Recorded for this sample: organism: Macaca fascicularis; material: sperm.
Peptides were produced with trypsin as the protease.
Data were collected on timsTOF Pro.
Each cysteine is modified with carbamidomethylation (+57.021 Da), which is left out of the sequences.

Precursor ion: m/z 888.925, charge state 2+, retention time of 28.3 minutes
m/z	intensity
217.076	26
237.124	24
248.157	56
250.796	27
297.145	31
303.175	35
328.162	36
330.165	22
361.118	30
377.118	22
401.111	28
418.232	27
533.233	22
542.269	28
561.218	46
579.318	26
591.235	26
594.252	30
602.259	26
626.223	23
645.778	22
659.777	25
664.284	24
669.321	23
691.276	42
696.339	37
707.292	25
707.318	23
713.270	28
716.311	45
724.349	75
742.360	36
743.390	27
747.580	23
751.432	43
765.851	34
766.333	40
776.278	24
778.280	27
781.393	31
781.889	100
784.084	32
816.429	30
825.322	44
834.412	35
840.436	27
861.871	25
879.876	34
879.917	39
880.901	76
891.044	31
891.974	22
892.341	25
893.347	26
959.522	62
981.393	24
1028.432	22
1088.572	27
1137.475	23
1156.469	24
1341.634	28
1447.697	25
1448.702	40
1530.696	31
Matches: unknown